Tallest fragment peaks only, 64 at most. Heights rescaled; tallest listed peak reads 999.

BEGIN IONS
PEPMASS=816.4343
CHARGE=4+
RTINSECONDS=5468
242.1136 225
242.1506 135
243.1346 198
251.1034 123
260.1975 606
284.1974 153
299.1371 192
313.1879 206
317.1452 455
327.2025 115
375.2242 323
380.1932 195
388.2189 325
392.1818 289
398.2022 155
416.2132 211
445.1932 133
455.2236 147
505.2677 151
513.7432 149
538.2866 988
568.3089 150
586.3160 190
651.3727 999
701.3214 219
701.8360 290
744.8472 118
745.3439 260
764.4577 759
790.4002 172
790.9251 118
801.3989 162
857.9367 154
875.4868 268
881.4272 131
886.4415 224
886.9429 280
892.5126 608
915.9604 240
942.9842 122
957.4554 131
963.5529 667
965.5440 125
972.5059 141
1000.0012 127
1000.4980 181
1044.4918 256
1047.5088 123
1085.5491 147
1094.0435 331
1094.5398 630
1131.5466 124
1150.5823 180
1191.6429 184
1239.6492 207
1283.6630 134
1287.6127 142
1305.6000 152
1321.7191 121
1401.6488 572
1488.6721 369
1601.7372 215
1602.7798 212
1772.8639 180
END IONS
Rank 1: STAGVGLISPPPHHDIYSIEDLAQLIYDLK
Confidence: fairly confident
Monoisotopic mass: 3261.6921 Da; Mass error: +4.9 ppm; Explained intensity: 60%; Bond coverage: 11 of 29; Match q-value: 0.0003; Neutral mass: 3261.708 Da
Assignments: {"242.1136": "b3-H2O", "242.1506": "int QL", "243.1346": "int IE", "251.1034": "int YS", "260.1975": "y2", "284.1974": "int GLI", "299.1371": "b4-H2O", "313.1879": "int LAQ", "317.1452": "b4", "327.2025": "int GVGL", "375.2242": "y3", "388.2189": "a5", "392.1818": "int DIY", "398.2022": "b5-H2O", "416.2132": "b5", "445.1932": "int SIED", "455.2236": "b6-H2O", "505.2677": "int LIYD", "538.2866": "y4", "568.3089": "b7-H2O", "586.3160": "b7", "651.3727": "y5", "764.4577": "y6", "875.4868": "y7-NH3", "892.5126": "y7", "963.5529": "y8", "1094.0435": "b21^2+", "1094.5398": "b21^2+ 13C", "1150.5823": "b22^2+"}

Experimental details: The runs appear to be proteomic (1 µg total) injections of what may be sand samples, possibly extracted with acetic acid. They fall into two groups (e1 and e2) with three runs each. Protease for the digest: trypsin. Fragmentation technique: HCD.